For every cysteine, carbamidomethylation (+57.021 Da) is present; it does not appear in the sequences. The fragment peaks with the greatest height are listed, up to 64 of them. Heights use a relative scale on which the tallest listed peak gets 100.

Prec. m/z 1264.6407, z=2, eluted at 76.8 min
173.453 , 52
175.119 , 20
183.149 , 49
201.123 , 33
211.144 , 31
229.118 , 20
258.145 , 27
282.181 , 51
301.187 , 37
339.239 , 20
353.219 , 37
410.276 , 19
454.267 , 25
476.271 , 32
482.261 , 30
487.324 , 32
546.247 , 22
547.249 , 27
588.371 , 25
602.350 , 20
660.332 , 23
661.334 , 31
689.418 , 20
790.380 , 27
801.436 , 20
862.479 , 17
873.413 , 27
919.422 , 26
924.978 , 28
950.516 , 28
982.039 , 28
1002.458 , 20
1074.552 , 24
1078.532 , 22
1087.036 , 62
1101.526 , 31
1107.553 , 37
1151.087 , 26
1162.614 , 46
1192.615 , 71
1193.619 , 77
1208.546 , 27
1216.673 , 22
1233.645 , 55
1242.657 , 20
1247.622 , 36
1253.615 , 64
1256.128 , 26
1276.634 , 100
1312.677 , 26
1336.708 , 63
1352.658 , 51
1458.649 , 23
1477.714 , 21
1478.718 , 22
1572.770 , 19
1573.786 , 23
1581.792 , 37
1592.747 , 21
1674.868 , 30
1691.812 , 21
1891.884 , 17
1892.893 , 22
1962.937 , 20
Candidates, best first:
* EVKPIAAEVDENERFPVETVEK (0.60)
* HYFGM(+15.99)KALRTTVGVAYENELGR (0.15)
* other (0.25)
The evidence is split between these peptides.
Observed mass: 2527.267 Da
Assigned peaks for the leading candidate:
201.123 a2
229.118 b2
258.145 y2-H2O
454.267 b4
476.271 y4
801.436 y7
1233.645 y10
1256.128 parent-NH3 2+

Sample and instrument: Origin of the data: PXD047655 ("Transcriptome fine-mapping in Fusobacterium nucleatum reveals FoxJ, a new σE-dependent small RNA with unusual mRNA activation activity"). The biological source of the sample is Fusobacterium nucleatum subsp. nucleatum ATCC 23726. Recorded for this sample: strain: ATCC 23726; material: cells; genome: NZ_CP028109.1. Peptides were generated by digestion with trypsin. These are HCD spectra acquired on Orbitrap Fusion.